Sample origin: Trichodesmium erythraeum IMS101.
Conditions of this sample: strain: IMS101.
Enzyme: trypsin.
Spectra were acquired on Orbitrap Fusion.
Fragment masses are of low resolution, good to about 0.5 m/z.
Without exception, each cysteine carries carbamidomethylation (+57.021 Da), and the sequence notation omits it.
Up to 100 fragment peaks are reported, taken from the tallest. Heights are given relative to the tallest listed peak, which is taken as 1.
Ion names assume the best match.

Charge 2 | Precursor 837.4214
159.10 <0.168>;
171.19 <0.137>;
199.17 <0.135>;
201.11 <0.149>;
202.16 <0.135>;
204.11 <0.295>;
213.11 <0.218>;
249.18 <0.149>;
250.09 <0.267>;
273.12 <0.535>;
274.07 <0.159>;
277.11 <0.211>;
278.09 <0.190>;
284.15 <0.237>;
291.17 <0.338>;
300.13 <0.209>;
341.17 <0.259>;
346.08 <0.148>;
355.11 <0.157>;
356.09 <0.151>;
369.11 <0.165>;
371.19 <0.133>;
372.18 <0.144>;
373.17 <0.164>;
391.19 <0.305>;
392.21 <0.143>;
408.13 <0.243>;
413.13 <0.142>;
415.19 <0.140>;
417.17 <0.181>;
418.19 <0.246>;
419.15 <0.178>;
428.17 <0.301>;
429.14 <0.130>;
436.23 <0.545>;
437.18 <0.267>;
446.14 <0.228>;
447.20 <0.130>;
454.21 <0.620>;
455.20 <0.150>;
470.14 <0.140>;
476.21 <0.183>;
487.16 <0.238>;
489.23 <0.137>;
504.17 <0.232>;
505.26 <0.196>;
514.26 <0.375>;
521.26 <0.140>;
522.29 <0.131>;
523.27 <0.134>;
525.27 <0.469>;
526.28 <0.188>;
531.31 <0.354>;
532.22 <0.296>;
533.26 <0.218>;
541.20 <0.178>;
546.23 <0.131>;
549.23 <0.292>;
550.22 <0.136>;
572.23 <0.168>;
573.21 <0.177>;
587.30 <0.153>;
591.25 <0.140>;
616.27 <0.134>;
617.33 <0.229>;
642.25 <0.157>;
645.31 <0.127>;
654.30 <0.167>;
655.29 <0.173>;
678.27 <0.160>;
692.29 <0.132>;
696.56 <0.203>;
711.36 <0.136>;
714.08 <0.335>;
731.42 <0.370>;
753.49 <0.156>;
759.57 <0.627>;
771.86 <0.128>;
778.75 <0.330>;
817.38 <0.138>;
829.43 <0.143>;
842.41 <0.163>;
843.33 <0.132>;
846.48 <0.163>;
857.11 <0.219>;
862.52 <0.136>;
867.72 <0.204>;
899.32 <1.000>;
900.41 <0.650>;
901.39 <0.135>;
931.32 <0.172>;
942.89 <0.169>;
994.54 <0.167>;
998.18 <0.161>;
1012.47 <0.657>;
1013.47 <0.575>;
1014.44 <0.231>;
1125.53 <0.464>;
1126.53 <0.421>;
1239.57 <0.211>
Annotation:
b2: 159.10
y2: 204.11
b3: 273.12
y3: 291.17
a4: 408.13
b4-H2O: 418.19
b4: 436.23
y4: 454.21
y4 isotope: 455.20
a5: 521.26
y5: 525.27
y5 isotope: 526.28
b5-H2O: 531.31
b5: 549.23
b5 isotope: 550.22
b6-NH3: 645.31
y6: 654.30
y8: 842.41
y9: 899.32
y9 isotope: 900.41
y10: 1012.47
y11: 1125.53
Proposed peptide: SANYLLIGSTEAYSGK
Reliability: 99%
Not ruled out: nothing close
Calculated monoisotopic mass: 1672.8308 Da | Precursor mass error: -1.5 ppm | Cleavages seen: 12 of 15 | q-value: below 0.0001 | Neutral mass: 1672.828 Da